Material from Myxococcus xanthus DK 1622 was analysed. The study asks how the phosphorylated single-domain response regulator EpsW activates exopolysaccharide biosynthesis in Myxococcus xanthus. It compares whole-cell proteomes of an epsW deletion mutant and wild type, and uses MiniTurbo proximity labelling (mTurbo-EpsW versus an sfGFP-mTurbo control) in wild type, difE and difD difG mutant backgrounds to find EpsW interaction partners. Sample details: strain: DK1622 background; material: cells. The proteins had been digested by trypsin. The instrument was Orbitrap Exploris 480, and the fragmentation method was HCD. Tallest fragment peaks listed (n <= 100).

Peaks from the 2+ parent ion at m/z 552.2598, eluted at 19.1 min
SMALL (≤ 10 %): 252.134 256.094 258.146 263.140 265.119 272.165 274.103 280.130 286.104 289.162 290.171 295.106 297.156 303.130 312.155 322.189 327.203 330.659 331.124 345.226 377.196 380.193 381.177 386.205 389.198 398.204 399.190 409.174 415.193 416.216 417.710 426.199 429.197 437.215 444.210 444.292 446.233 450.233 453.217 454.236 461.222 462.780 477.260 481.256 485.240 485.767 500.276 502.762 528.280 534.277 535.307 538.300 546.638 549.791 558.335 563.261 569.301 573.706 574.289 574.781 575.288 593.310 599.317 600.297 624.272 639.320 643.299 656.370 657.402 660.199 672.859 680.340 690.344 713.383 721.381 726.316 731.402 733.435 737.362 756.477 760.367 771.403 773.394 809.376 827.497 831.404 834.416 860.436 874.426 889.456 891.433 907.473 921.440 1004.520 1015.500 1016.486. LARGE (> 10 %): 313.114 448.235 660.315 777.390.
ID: GGESIPDLC(+57.02)R (confidence 99%)
PTMs: carbamidomethylation on C9; Elemental formula: C44H74N14O17S; Mass error: -2.4 ppm; Share of listed intensity explained: 43%; Bonds covered: 5 of 9; Source protein: Adventurous gliding motility protein CglB (cglB, Q1D7V5); Protein positions: 127-136
Explained peaks:
mz,ion
448.235,y3
563.261,y4
660.315,y5
330.659,y5(2+)
773.394,y6
860.436,y7
331.124,b4
444.210,b5
313.114,b4-18
426.199,b5-18
303.130,a4
416.216,a5
256.094,internal GES-18
274.103,internal GES
Another precursor seems to contribute: VLNPSFPSSR, charge 2, m/z 552.30; its peaks: b3 327.203, y6 680.340, y7 777.390, y8 891.433, y9 1004.520